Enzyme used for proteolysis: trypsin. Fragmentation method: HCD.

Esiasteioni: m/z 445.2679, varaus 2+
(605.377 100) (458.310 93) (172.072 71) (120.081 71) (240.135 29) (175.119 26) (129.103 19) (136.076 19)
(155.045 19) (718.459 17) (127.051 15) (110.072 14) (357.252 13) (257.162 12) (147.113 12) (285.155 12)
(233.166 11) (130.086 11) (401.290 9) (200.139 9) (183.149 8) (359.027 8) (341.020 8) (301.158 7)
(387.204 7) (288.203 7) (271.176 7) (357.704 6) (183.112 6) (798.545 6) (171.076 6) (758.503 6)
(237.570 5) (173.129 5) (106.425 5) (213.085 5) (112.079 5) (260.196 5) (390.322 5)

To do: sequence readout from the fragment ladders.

Precursor record: m/z 445.2679 | charge 2+ | neutral mass 888.521 Da.

y-ion ladder, read starting at the C-terminus, from H2O plus a proton (19.018):
y1 175.119: +156.101 = R
y2 288.203: +113.084 = L/I
y3 401.290: +113.087 = L/I
y4 458.310: +57.020 = G
y5 605.377: +147.067 = F
y6 718.459: +113.082 = L/I
What is left from the last y ion to MH+: 171.07 = possibly G + N

b series, read from the N-terminus, beginning at a proton (1.007):
b2 172.072: +171.065 = possibly G + N
b3 285.155: +113.083 = L/I

Combined: [gap 171.065]LFGLLR. These steps give only the mass of each gap. L stands for leucine or isoleucine, which have the same mass.

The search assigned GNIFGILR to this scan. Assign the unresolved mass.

171.065 = GN (calculated 171.064)
Total: 888.518 Da calculated, 888.521 Da from the precursor.

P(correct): 0.99
Peak labels: 120.081: Imm-F; 155.045: b2-NH3; 172.072: b2; 175.119: y1; 257.162: a3; 271.176: y2-NH3; 285.155: b3; 288.203: y2; 401.290: y3; 458.310: y4; 605.377: y5; 718.459: y6